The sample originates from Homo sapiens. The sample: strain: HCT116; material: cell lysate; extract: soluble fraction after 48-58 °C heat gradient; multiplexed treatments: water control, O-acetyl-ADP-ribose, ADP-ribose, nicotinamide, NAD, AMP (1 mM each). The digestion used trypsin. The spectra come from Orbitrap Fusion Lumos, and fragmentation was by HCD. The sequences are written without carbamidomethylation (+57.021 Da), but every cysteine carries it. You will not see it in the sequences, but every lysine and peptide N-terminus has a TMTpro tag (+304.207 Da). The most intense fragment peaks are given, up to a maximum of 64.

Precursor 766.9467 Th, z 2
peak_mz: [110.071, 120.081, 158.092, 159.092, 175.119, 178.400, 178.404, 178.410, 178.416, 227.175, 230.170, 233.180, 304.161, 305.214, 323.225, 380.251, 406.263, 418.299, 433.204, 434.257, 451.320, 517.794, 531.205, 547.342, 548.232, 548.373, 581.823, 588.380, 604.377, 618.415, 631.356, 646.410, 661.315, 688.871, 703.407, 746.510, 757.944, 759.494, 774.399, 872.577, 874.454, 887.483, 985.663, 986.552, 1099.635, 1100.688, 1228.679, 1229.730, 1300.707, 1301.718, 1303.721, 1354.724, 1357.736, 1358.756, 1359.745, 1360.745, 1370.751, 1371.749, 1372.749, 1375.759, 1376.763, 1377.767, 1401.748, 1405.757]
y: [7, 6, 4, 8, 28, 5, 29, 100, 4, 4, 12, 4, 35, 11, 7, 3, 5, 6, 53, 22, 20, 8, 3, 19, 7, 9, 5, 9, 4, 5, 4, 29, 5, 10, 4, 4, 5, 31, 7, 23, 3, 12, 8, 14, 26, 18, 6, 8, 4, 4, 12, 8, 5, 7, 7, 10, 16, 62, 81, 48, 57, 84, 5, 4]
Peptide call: ELVLLLDEER
Probability correct: 99%
Calculated mass: 1531.8782 Da; Precursor mass error: +0.4 ppm; Matched intensity: 35%; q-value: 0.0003; Species: Homo sapiens; Residues whose order the peaks leave open: none
Assigned peaks:
- y1 +R, 175.119
- y2 +E, 304.161
- y3 +E, 433.204
- y4 +D, 548.232
- y5 +L, 661.315
- y6 +L, 774.399
- y7 +L, 887.483
- y8 +V, 986.552
- y9 +L, 1099.635
- b1 +E, 434.257
- b2 +L, 547.342
- b3 +V, 646.410
- b4 +L, 759.494
- b5 +L, 872.577
- b6 +L, 985.663
- b7 +D, 1100.688
- b8 +E, 1229.730
- y1-NH3, 158.092
- y4-NH3, 531.205
- a1, 406.263
- a3, 618.415
- p-H2O(2+), 757.944
- cleaved tag, 305.214